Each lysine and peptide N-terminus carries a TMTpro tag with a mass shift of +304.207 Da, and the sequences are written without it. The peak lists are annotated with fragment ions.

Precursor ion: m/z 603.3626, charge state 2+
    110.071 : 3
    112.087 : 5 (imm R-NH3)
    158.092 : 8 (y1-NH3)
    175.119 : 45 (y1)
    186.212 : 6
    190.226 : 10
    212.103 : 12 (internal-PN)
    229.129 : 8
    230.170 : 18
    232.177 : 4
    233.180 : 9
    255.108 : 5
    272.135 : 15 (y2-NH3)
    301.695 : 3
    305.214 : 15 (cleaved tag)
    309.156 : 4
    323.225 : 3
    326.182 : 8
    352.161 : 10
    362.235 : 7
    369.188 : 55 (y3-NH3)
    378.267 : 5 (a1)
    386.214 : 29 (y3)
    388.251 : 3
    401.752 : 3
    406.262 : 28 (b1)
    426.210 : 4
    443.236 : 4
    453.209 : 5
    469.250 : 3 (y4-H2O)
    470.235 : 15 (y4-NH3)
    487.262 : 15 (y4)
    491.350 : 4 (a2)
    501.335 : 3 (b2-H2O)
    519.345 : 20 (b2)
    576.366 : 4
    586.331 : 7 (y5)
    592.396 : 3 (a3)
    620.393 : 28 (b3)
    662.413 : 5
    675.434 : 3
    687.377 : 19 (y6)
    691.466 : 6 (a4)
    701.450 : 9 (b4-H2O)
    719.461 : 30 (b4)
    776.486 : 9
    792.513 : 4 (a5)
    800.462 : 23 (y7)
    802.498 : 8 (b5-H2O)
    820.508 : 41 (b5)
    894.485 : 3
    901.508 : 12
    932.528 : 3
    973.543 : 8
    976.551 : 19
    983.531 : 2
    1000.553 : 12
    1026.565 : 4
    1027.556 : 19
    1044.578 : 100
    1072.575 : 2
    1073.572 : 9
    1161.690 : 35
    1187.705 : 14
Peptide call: TITVTPNR
Posterior probability: 99%
Formula: C46[13C]7H93N13[15N]2O16 | Theoretical neutral mass: 1204.7100 Da | Error: +0.5 ppm | Bonds covered: 6 of 7 | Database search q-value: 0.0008 | Order not fixed by the main ion series: P6-N7

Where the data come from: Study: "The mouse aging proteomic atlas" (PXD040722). In terms of species, the sample is from Mus musculus. Conditions of this sample: strain: C57BL/6J; genotype: wild type; mixed in run: ages 6, 15, 24 and 30 months. Peptides were generated by digestion with trypsin. Instrument = Orbitrap Fusion Lumos.